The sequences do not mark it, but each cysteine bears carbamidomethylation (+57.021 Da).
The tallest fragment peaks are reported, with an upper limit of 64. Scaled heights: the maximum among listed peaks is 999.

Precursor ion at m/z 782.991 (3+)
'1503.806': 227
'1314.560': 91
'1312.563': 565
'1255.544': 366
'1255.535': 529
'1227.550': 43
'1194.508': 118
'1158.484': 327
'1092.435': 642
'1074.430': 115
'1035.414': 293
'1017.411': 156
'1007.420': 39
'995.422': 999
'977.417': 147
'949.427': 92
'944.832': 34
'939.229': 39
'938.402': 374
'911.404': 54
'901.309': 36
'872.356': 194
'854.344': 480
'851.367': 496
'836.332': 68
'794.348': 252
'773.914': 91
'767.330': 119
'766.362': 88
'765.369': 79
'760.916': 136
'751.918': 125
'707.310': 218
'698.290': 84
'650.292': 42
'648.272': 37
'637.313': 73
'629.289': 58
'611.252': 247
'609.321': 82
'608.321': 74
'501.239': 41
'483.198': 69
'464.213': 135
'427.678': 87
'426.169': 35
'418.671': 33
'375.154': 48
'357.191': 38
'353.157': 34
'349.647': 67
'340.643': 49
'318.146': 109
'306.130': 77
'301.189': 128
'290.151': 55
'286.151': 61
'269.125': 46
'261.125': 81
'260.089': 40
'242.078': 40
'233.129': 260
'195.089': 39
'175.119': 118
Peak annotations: 175.119 -> y1, 195.089 -> b2, 233.129 -> PY-CO internal, 261.125 -> PY internal, 290.151 -> y2, 306.130 -> b7^2, 318.146 -> YGP internal, 340.643 -> b8-H2O^2, 349.647 -> b8^2, 426.169 -> b5, 427.678 -> b10-H2O^2, 464.213 -> y4, 483.198 -> b6, 611.252 -> b7, 648.272 -> y13-NH3^2, 650.292 -> y5, 698.290 -> b8, 707.310 -> y6, 794.348 -> y7, 851.367 -> y8, 854.344 -> b10-H2O, 872.356 -> b10, 938.402 -> y9, 977.417 -> y10-H2O, 995.422 -> y10, 1007.420 -> a11, 1017.411 -> b11-H2O, 1035.414 -> b11, 1074.430 -> b12-H2O, 1092.435 -> b12, 1158.484 -> y11, 1255.535 -> y12, 1312.563 -> y13
Proposed peptide: HGSGSGQSSSYGPYGSGSGWSSS[Formyl]R (60%); or HGSGSGQSSSYGPYGSGSGWS[Formyl]SSR (15%); or HGSGSGQSSSYGPYGSGSGWSS[Formyl]SR (15%)
Protein match: Hornerin (HRNR, Q86YZ3)
Observed mass: 2345.951 Da

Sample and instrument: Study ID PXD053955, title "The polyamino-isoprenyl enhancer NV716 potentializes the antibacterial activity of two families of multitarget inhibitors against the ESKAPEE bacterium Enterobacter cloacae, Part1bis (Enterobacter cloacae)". Source species: Enterobacter cloacae. Recorded for this sample: strain: ATCC 23355; material: cell lysate; extract: streptavidin enrichment of click-labelled proteins. Digestion: trypsin. MS used: Q Exactive Plus. Multiply charged fragments may be listed at their singly charged m/z, since the data were charge-deconvoluted.